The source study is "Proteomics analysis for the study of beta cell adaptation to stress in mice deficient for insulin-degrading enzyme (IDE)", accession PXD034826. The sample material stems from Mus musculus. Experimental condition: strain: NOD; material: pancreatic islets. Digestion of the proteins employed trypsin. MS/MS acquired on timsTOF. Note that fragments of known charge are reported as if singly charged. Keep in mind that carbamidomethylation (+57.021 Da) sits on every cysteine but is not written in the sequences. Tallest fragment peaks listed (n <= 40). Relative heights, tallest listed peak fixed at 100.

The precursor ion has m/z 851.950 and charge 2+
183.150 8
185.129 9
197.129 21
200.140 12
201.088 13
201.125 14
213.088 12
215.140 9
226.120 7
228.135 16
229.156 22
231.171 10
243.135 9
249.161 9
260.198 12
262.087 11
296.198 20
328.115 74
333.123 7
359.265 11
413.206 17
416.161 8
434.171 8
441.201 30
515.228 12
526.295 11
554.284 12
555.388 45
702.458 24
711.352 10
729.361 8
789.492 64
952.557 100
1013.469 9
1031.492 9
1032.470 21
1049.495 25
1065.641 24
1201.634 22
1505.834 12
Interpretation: TCATVTIGGINIAEALV
ID confidence: 0.85
PTMs: only the fixed ones
Monoisotopic mass: 1701.8971 Da
Intensity explained: 11%
Cleavages seen: 5 of 16
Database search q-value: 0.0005
Protein: Staphylococcal nuclease domain-containing protein 1 (Snd1, Q78PY7)
Peaks accounted for:
mz,ion
1201.634,b12
515.228,b5-18
262.087,b2
231.171,y2
729.361,b7-18
416.161,b4-18
434.171,b4
333.123,b3